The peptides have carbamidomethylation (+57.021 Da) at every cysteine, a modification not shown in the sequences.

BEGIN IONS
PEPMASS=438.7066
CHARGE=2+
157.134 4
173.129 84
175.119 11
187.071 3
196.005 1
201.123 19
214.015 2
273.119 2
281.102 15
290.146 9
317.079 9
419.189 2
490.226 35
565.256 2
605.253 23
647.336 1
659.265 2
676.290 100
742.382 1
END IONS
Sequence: SIADAEDR [0.99]
PTMs: none
Calculated monoisotopic mass: 875.3985 Da
Precursor mass error: +0.2 ppm
Backbone bonds with an ion: 6 of 7
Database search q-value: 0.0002
Measured neutral mass: 875.399 Da
Fragment ions: y6 at 676.290, a2 at 173.129, y4 at 490.226, y5 at 605.253, b2 at 201.123, y1 at 175.119, y2 at 290.146, internal-AD at 187.071, y3 at 419.189, y2-17 at 273.119, y6-17 at 659.265

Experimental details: Organism of origin: Mus musculus. Sample details: material: RNA pull-down eluate from differentiated neuronal cell lysate; extract: desthiobiotinylated RNA affinity purification. The peptides come from proteins digested with trypsin. The mass spectrometer was Q Exactive HF. The peak lists were processed by MaxQuant, which moves fragments of known charge to their 1+ m/z.